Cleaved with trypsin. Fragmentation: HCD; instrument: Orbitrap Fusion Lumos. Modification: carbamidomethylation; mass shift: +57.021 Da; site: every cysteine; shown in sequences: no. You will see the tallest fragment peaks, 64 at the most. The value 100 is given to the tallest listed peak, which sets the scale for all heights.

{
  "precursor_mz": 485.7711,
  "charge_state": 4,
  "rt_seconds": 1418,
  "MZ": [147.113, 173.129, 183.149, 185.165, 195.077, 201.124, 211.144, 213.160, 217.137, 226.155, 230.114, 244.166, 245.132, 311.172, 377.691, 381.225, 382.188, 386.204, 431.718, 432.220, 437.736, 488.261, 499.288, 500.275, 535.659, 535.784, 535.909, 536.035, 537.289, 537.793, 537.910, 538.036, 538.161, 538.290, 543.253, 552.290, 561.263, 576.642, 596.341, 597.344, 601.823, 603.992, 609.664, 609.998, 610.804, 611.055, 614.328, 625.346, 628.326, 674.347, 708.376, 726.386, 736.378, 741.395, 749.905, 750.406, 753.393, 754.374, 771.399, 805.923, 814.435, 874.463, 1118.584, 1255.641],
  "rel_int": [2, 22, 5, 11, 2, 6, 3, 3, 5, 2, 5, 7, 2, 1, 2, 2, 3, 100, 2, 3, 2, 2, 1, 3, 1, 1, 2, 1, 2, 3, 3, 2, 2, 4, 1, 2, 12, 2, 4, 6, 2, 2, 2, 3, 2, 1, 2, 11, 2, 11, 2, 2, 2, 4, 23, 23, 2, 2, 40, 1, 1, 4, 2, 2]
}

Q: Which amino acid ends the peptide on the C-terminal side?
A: Residue: lysine (K).

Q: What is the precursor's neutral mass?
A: By the relation M = (m/z − 1.00728) × 4, M is 1939.055 Da.

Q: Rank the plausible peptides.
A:
1. IVTQPQRHNLQPFHPK	firm

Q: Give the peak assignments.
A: 147.113 y1 | 244.166 y2 | 381.225 y3 | 625.346 y5 | 749.905 y12^2 | 500.275 y12^3 | 576.642 y14^3 | 609.664 y15^3 | 213.160 b2 | 537.793 b9^2 | 226.155 y2-H2O | 736.378 y6-NH3 | 741.395 y12-NH3^2 | 185.165 a2 | 609.998 y15^3 M+1 | 750.406 y12^2 M+1
Likely also present: SLPLENNGK [z=2] - 201.124 b2 | 432.220 y4 | 561.263 y5 | 674.347 y6 | 771.399 y7